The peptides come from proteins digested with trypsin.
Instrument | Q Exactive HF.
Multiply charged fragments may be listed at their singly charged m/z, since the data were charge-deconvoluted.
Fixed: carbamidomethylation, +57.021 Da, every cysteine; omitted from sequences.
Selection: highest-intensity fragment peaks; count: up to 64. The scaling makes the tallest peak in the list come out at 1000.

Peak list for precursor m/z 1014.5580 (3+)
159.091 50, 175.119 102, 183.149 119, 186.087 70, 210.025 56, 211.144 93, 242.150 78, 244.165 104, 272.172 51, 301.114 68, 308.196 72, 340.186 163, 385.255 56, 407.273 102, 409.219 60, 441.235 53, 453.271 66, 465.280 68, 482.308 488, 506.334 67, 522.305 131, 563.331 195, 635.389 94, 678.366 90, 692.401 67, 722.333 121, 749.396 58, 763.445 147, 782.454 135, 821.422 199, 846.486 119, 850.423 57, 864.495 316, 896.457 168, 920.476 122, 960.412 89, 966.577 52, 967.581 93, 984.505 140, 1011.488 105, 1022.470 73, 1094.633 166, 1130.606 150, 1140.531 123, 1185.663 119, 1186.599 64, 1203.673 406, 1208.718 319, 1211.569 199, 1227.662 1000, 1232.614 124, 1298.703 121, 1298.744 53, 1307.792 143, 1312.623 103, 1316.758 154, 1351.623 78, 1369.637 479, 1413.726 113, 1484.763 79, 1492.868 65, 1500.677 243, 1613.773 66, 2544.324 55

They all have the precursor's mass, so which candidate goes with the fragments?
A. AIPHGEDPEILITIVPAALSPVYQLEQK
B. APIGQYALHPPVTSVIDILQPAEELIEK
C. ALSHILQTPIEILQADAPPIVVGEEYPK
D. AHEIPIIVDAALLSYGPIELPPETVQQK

ALSHILQTPIEILQADAPPIVVGEEYPK, listed as C. Matched b and y ions by option: 0 for A, 0 for B, 15 for C and 1 for D.

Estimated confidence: 99%
Annotation: 1227.662: y11 | 1203.673: b11 | 864.495: b8 | 340.186: internal PIE | 1316.758: b12 | 1130.606: y10 | 763.445: b7 | 522.305: b5 | 920.476: y8 | 1298.703: y12 | 722.333: y6 | 846.486: b8-H2O | 1185.663: b11-H2O | 1413.726: y13 | 244.165: y2 | 635.389: b6 | 1484.763: y14 | 308.196: internal PPI | 506.334: internal PPIVV | 453.271: internal PIEI | 409.219: b4 | 441.235: internal TPIE | 1298.744: b12-H2O